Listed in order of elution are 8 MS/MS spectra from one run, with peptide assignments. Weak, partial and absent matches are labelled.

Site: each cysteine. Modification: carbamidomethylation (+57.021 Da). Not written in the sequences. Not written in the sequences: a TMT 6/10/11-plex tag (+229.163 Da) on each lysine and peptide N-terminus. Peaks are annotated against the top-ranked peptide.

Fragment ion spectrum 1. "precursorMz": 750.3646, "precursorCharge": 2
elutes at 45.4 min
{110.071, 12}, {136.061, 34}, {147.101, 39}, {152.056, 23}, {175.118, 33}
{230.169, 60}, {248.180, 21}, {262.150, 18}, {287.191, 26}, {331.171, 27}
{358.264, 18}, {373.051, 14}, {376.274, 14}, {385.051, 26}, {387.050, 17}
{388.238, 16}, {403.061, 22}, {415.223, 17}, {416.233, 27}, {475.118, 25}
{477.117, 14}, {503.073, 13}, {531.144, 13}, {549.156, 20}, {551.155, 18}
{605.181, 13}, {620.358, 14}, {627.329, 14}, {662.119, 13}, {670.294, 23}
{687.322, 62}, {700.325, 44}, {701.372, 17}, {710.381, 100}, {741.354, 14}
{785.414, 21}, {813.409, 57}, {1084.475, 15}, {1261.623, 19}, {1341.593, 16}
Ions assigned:
175.12	y1
230.17	tag ion
287.19	b1
358.26	a2
670.29	y6-NH3
687.32	y6
700.33	b4
701.37	prec-H3PO4²⁺
741.35	prec-H2O²⁺
785.41	a5
813.41	b5
Peptide call: GVY(+79.97)AIPPSACR (probable, 90%)

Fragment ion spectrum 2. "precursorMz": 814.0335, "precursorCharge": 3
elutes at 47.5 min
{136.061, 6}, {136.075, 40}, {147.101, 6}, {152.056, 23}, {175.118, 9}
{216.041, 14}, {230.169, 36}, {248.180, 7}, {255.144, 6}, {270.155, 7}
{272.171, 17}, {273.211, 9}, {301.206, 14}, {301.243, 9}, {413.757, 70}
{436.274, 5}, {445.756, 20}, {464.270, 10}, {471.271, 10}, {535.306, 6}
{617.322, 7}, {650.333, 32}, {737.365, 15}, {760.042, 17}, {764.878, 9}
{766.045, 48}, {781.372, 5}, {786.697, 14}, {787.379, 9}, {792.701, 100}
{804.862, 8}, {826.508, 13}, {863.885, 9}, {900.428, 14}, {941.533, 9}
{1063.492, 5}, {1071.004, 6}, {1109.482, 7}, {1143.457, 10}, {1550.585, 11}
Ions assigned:
136.08	immonium Y
175.12	y1
216.04	immonium Y(ph)
230.17	tag ion
255.14	y2-NH3
272.17	y2
273.21	a1
301.21	b1
413.76	y6-CH4SO²⁺
436.27	a2
445.76	y6²⁺
464.27	b2
535.31	b3
650.33	b4
737.37	b5
781.37	prec-H3PO4³⁺
792.70	prec-CH4SO³⁺
826.51	y6-CH4SO
900.43	b6
941.53	y7-CH4SO
1063.49	b7
1550.59	b10
Peptide call: AYADSYYY(+79.97)EDGGM(+15.99)KPR (uncertain, 55%); alternatively AYADSYY(+79.97)YEDGGM(+15.99)KPR (uncertain, 40%)

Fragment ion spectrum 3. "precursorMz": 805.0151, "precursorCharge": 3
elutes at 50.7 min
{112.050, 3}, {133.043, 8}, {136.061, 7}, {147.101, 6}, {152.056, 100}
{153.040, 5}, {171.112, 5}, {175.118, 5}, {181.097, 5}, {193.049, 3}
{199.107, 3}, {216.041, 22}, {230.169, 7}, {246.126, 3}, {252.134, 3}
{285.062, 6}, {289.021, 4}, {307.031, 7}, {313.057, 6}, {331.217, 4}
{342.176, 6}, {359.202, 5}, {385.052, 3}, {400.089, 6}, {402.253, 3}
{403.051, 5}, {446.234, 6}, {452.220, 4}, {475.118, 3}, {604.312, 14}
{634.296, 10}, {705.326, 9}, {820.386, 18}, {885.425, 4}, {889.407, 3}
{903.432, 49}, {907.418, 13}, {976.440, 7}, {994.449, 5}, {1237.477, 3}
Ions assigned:
133.04	immonium C(cam)
171.11	int PT-CO
175.12	y1
181.10	int PT-H2O
199.11	int PT
216.04	immonium Y(ph)
230.17	tag ion
331.22	b1
342.18	y3-NH3
359.20	y3
402.25	b2
446.23	y4
452.22	y9²⁺
604.31	b4
634.30	y6
705.33	y7
820.39	b6
885.43	y9-H2O
889.41	b7-H2O
903.43	y9
907.42	b7
976.44	b8-H2O
994.45	b8
1237.48	b9
Peptide call: TASDTDSSY(+79.97)CIPTAGMSPSR (secure, 99%)

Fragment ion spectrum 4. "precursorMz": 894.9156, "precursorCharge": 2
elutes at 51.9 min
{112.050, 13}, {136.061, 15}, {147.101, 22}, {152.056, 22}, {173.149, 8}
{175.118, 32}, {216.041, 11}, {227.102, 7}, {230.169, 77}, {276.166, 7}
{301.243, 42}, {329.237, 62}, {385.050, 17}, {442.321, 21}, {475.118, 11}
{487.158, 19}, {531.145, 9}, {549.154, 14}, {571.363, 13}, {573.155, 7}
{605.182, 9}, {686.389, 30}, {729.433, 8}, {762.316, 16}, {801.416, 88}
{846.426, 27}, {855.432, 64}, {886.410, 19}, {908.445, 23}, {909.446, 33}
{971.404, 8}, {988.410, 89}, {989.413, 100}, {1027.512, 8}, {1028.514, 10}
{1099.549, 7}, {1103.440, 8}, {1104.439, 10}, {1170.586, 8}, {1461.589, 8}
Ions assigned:
175.12	y1
216.04	immonium Y(ph)
227.10	int PE
230.17	tag ion
276.17	y2
301.24	a1
329.24	b1
442.32	b2
487.16	int AAY(+79.97)T
571.36	b3
686.39	b4
762.32	y6
801.42	b5
988.41	y8
989.41	y8 isotope
1027.51	b7
1103.44	y9
1104.44	y9 isotope
Peptide call: VLEDDPEAAY(+79.97)TTR (secure, 98%)

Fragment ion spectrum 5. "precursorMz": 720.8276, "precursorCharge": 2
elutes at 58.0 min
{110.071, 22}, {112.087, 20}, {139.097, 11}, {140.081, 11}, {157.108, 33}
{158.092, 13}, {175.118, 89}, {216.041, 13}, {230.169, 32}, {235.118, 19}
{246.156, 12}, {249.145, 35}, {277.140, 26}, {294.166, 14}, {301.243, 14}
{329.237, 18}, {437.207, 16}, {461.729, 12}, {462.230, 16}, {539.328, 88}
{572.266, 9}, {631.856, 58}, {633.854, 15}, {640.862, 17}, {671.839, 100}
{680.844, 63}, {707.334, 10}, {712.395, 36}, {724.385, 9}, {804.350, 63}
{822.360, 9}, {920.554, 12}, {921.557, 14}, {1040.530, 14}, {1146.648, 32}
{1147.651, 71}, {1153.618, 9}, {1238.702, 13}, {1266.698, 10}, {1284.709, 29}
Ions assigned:
112.09	immonium R-NH3
157.11	y1-H2O
158.09	y1-NH3
175.12	y1
216.04	immonium Y(ph)
230.17	tag ion
246.16	y2
301.24	a1
329.24	b1
539.33	y5
572.27	b2
671.84	prec-H3PO4²⁺
707.33	a3
804.35	b4-H3PO4
Peptide call: VY(+79.97)YS(+79.97)PPVAR (secure, 98%)

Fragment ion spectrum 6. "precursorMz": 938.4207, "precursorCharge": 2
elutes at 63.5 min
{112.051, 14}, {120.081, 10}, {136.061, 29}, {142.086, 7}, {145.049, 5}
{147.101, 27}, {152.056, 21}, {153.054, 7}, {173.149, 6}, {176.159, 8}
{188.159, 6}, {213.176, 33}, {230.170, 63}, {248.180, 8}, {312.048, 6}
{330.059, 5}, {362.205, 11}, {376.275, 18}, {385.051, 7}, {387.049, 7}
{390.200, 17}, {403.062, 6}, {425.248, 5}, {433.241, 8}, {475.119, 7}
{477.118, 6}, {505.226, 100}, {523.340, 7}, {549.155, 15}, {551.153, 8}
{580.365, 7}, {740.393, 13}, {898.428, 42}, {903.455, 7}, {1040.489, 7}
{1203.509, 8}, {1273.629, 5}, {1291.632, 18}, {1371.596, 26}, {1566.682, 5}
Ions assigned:
120.08	immonium F
230.17	tag ion
362.21	a1
376.28	y1
390.20	b1
505.23	b2
523.34	y2
580.37	y3
740.39	y4
903.46	y5
1203.51	y7
1371.60	y9
Peptide call: CDPAGY(+79.97)YCGFK (probable, 85%)

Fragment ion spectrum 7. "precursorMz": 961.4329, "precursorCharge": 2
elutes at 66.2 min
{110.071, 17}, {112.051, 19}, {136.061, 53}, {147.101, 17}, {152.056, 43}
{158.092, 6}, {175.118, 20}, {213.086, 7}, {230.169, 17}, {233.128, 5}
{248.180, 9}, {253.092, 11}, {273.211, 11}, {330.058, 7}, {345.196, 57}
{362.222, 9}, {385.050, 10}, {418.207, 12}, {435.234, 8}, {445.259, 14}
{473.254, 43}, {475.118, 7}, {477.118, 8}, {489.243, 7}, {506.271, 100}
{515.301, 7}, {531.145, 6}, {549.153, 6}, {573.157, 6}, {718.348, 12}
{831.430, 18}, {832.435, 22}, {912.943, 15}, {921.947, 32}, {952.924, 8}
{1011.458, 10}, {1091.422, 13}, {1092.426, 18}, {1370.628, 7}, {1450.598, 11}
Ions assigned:
158.09	y1-NH3
175.12	y1
213.09	int PD
230.17	tag ion
345.20	b1
418.21	y3-NH3
435.23	y3
445.26	a2
473.25	b2
489.24	y4-NH3
506.27	y4
718.35	y6
831.43	y7
952.92	prec-NH3²⁺
1091.42	b6
1092.43	b6 isotope
Peptide call: DQPY(+79.97)YDIPDAPYR (favoured, 70%); alternatively DQPYY(+79.97)DIPDAPYR (outside chance, 30%)

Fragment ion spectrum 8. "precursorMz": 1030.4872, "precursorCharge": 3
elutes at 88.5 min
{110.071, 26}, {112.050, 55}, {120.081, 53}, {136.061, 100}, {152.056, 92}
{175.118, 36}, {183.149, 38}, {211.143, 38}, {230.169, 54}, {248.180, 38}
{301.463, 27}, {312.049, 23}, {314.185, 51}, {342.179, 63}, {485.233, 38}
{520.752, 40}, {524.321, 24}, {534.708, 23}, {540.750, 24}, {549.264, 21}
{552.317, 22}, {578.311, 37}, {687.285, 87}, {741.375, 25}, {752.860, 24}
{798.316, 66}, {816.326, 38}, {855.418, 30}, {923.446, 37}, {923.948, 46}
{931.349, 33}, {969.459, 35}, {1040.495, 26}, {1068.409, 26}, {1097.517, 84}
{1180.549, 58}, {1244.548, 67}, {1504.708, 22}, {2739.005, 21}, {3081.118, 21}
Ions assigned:
110.07	immonium H
120.08	immonium F
175.12	y1
183.15	int PI-CO
211.14	int PI
230.17	tag ion
342.18	int PPF
534.71	y8²⁺
552.32	int PPFPI
578.31	b3
687.29	y5
741.38	b4
752.86	y12²⁺
798.32	y6-H2O
816.33	y6
855.42	b5
923.45	y15²⁺
923.95	y15²⁺ isotope
931.35	y7
969.46	b6
1040.50	b7
1068.41	y8
1097.52	b8
1180.55	b9-CH4SO
1244.55	b9
1504.71	y12
Peptide call: FNSYNNAGM(+15.99)PPFPIIIHDEPTY(+79.97)AR (secure, 99%)

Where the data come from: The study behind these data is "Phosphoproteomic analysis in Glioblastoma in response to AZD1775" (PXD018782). Organism(s): Homo sapiens. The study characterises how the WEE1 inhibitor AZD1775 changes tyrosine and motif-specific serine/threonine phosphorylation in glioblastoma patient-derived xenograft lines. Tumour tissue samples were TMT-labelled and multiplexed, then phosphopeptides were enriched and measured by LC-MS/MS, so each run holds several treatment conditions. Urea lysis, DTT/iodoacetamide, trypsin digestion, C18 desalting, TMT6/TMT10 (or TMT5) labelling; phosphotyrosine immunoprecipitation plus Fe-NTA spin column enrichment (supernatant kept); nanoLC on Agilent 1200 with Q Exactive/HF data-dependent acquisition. Conditions of this sample: strain: patient-derived xenograft line GBM12; material: glioblastoma xenograft tumour tissue; health: glioblastoma; method: TMT5plex labelling. Proteolysis was carried out with trypsin. The fragments were produced by HCD.